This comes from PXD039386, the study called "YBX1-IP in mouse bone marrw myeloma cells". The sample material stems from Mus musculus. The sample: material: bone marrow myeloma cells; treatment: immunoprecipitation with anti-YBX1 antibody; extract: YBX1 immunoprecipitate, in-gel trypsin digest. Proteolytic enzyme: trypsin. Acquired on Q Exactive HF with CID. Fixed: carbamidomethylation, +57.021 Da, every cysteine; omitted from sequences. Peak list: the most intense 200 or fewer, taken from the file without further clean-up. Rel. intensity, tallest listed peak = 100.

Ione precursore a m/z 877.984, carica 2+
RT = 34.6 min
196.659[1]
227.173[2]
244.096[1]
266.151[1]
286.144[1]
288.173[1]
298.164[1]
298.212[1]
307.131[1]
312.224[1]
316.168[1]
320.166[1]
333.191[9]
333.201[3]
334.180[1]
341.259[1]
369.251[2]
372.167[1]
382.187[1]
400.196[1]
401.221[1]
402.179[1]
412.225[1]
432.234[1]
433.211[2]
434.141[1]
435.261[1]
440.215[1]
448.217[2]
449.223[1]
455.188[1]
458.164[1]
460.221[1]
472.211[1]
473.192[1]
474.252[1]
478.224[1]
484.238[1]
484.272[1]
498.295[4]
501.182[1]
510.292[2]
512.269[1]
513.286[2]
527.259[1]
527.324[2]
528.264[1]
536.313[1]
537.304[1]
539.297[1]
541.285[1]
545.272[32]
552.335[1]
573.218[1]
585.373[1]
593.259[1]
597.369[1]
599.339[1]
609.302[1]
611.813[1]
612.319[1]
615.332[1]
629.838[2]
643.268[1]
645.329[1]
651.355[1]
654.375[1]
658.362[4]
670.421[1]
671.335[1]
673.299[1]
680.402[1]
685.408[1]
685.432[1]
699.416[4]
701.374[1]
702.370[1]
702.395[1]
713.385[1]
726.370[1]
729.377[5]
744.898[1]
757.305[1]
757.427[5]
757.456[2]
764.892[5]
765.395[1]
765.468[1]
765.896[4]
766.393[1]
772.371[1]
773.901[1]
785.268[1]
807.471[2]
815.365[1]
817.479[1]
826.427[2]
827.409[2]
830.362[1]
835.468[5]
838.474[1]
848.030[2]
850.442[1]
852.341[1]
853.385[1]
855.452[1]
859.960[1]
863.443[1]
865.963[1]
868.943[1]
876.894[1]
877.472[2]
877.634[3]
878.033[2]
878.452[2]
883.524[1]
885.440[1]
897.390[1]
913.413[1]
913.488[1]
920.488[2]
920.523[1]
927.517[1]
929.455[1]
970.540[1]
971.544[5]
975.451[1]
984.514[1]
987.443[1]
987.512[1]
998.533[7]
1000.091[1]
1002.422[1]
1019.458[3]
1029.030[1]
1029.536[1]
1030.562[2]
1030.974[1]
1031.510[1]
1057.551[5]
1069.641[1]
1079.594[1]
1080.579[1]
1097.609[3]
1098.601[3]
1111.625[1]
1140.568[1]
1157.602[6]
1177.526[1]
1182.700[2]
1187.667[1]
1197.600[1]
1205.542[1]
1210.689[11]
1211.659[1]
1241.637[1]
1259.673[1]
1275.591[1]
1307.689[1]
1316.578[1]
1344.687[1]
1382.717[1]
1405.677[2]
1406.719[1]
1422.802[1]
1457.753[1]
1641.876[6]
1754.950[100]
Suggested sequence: LLAAEVTHYVIPDWK (0.99)
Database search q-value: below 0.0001; Source protein: DIS3-like exonuclease 1 (Dis3l, Q8C0S1); Residues: 50-64; Order not shown by the fragments: W14-K15
Peaks accounted for: 333.191 y2 | 448.217 y3 | 545.272 y4 | 658.362 y5 | 757.427 y6 | 920.488 y7 | 1057.551 y8 | 1457.753 y12 | 729.377 y12++ | 764.892 y13++ | 1641.876 y14 | 227.173 b2 | 298.212 b3 | 369.251 b4 | 498.295 b5 | 597.369 b6 | 835.468 b8 | 998.533 b9 | 1097.609 b10 | 1210.689 b11 | 654.375 b12++ | 316.168 y2-NH3 | 527.259 y4-H2O | 1140.568 y9-H2O | 680.402 b7-H2O | 1079.594 b10-H2O | 807.471 a8 | 970.540 a9 | 1182.700 a11 | 1754.950 p | 400.196 int(HYV) | 402.179 int(THY) | 513.286 int(HYVI) | 449.223 y3 isotope | 528.264 y4-H2O isotope | 765.395 y13++ isotope